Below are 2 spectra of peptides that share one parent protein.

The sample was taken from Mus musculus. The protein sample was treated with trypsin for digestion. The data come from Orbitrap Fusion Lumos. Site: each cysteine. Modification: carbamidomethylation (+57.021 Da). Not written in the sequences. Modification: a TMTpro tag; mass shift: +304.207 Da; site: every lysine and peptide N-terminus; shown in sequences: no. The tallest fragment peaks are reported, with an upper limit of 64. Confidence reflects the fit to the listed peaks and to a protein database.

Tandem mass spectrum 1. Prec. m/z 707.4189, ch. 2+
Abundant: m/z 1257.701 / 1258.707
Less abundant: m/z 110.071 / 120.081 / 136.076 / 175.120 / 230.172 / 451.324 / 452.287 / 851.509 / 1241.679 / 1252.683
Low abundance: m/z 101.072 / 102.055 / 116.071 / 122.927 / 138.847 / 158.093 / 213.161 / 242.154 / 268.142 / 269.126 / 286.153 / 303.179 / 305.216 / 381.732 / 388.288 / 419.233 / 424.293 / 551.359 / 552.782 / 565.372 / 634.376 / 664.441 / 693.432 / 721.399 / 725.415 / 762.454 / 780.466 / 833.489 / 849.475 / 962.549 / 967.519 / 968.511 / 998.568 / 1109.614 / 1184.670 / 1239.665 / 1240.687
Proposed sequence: FLQSAFLQR, 99%
Fragment ions: 175.120 is y1; 303.179 is y2; 634.376 is y5; 721.399 is y6; 849.475 is y7; 962.549 is y8; 452.287 is b1; 565.372 is b2; 693.432 is b3; 780.466 is b4; 851.509 is b5; 998.568 is b6; 158.093 is y1-NH3; 286.153 is y2-NH3; 762.454 is b4-H2O; 833.489 is b5-H2O; 424.293 is a1; 419.233 is int. SAFL; 101.072 is immonium Q; 120.081 is immonium F; 305.216 is intact tag

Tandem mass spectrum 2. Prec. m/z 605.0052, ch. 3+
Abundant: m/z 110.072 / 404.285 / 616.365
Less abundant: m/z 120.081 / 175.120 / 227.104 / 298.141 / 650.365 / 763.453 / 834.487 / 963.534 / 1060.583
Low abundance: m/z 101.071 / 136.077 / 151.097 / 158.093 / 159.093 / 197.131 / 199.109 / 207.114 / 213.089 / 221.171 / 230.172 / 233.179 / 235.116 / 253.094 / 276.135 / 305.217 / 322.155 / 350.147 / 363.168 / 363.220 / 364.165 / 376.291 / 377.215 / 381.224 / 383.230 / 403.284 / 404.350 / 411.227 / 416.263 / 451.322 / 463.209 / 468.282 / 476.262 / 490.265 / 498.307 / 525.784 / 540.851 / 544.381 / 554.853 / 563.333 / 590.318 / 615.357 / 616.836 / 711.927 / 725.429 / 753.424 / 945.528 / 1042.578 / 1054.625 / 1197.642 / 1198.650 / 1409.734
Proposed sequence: VPDHPEALSFQIR, 99%
Fragment ions: 175.120 is y1; 416.263 is y3; 563.333 is y4; 650.365 is y5; 763.453 is y6; 834.487 is y7; 963.534 is y8; 1060.583 is y9; 1197.642 is y10; 1409.734 is y12; 404.285 is b1; 616.365 is b3; 753.424 is b4; 377.215 is b4²⁺; 490.265 is b6²⁺; 525.784 is b7²⁺; 158.093 is y1-NH3; 945.528 is y8-H2O; 1042.578 is y9-H2O; 590.318 is y10-H2O²⁺; 616.836 is b9-H2O²⁺; 376.291 is a1; 725.429 is a4; 199.109 is int. PE-CO; 213.089 is int. PD; 227.104 is int. PE; 253.094 is int. DH; 276.135 is int. FQ; 298.141 is int. PEA; 350.147 is int. PDH; 363.168 is int. SFQ; 364.165 is int. HPE; 411.227 is int. PEAL; 101.071 is immonium Q; 110.072 is immonium H; 120.081 is immonium F; 305.217 is intact tag; 1198.650 is y10 iso1

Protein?
Phosphatidylinositol 3,4,5-trisphosphate-dependent Rac exchanger 1 protein (Prex1, Q69ZK0).